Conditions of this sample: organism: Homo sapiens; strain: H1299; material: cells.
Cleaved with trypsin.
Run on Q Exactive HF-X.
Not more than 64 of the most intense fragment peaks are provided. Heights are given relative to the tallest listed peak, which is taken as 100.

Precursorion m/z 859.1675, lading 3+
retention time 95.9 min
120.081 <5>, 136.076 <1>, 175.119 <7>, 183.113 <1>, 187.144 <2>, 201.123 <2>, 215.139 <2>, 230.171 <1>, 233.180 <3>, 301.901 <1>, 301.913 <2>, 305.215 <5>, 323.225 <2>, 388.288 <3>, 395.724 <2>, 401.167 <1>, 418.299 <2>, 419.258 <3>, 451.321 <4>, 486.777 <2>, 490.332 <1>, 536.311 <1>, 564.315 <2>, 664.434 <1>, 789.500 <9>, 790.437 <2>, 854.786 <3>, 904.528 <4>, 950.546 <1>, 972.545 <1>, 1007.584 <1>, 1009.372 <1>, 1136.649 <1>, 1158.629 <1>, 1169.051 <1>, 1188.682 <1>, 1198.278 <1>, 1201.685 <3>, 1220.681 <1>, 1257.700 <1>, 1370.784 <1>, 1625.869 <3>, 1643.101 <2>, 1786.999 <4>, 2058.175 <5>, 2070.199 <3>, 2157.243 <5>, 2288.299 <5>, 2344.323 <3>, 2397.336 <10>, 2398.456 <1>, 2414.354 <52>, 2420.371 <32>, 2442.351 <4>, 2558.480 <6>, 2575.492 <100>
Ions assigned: y1 at 175.119, y7 at 789.500, y8 at 904.528, y20 at 2058.175, y21 at 2157.243, b1 at 419.258, b6 at 790.437, b10 at 1188.682, b15 at 1786.999, b16²⁺ at 950.546, b18 at 2070.199, b20 at 2288.299, y10-NH3 at 1158.629, y11-NH3 at 1257.700, y12-NH3 at 1370.784, b8-H2O at 972.545, a2 at 490.332, p at 2575.492, imm. F at 120.081, cleaved tag at 305.215
ID: [TMTpro]-NVGSAGVTVVIVRDDLLGFALR
Certainty: 90%
PTMs: a TMTpro tag on the N-terminus; Formula: C109[13C]7H196N30[15N]2O33; Calculated mass: 2574.4818 Da; Backbone bonds with an ion: 10 of 21; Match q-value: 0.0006; Precursor neutral mass: 2574.481 Da